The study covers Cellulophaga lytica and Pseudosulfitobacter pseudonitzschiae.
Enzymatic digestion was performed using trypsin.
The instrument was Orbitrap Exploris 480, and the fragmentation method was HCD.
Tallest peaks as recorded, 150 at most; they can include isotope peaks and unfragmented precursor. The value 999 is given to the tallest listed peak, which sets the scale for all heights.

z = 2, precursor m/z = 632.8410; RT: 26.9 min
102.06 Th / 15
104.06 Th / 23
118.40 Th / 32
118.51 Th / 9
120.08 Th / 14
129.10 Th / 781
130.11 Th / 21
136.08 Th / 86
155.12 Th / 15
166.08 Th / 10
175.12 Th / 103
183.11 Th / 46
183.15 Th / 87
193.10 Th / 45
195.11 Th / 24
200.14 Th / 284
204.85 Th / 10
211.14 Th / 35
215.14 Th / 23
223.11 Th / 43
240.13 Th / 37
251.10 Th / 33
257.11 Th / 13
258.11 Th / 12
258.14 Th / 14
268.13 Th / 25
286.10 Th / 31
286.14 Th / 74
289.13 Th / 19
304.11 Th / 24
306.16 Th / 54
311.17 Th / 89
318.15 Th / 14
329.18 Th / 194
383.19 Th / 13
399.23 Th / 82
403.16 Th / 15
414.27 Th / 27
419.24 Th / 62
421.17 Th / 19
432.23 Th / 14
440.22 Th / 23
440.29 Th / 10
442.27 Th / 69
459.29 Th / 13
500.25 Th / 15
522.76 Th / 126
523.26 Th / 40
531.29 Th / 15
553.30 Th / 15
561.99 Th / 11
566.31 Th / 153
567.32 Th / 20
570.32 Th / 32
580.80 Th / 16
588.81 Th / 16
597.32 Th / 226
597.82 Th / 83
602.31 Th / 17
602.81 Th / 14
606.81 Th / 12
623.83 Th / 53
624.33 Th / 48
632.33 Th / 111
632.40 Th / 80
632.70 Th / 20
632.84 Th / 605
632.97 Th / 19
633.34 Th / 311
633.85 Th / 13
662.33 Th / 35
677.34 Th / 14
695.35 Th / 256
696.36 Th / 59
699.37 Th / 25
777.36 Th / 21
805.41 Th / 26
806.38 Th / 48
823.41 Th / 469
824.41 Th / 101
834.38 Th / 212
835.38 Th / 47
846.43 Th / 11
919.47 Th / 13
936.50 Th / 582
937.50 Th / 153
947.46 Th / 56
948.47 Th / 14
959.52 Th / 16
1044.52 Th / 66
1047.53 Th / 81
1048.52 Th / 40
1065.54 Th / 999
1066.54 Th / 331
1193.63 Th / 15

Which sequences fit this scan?
1) AKELQEFIMR 99%

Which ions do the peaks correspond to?
1065.54 [y8], 632.84 [precursor++], 936.50 [y7], 823.41 [y6], 1066.54 [y8 isotope], 633.34 [precursor++ isotope], 200.14 [b2], 695.35 [y5], 597.32 [y9++], 329.18 [b3], 566.31 [y4], 937.50 [y7 isotope], 175.12 [y1], 824.41 [y6 isotope], 311.17 [b3-H2O], 597.82 [y9++ isotope], 1047.53 [y8-H2O], 442.27 [b4], 419.24 [y3], 696.36 [y5 isotope], 306.16 [y2], 623.83 [precursor-H2O++], 624.33 [precursor-H2O++ isotope], 806.38 [y6-NH3], 183.11 [b2-NH3], 1048.52 [y8-NH3], 240.13 [internal-KE-H2O], 570.32 [b5], 414.27 [a4], 805.41 [y6-H2O], 699.37 [b6], 567.32 [y4 isotope], 289.13 [y2-NH3], 959.52 [b8], 588.81 [y9-NH3++], 102.06 [immonium E], 553.30 [b5-NH3], 1193.63 [y9], 677.34 [y5-H2O], 258.14 [internal-KE], 120.08 [immonium F], 919.47 [y7-NH3], 258.11 [internal-QE], 846.43 [b7]

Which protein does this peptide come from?
Probable ATP-binding protein YbiT (Celly_2667, F0R9Y9, Cellulophaga lytica), residues 260 to 269.

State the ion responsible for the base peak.
What appears at m/z 1065.54 is y8, namely the last 8 residues (ELQEFIMR), charge 1+.

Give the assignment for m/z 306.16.
The signal at m/z 306.16 corresponds to y2, namely the last 2 residues (MR), charge 1+.